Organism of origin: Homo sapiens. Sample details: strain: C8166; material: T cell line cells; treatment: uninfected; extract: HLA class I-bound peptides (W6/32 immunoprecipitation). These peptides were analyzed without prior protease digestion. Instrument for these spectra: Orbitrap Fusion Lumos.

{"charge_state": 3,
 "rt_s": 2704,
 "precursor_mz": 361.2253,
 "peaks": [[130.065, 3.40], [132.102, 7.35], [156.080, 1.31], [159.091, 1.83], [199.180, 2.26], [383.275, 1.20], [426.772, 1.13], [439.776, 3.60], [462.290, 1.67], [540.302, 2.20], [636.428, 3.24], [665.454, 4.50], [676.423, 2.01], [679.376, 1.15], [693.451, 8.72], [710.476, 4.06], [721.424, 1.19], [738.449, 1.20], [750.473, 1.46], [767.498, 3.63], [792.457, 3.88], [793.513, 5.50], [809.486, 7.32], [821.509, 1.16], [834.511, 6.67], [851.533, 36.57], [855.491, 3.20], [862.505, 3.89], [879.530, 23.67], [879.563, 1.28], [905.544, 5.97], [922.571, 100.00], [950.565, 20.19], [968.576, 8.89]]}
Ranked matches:
1. LLRPRGWAL - confident
Modified residues: none; Elemental formula: C51H84N16O10; Calculated mass: 1080.6556 Da; Mass error: -1.4 ppm
Peaks accounted for:
132.102 y1
855.491 y7
968.576 y8
383.275 b3
636.428 b5
693.451 b6
879.530 b7
950.565 b8
676.423 b6-NH3
862.505 b7-NH3
199.180 a2
665.454 a6
851.533 a7
922.571 a8
159.091 imm W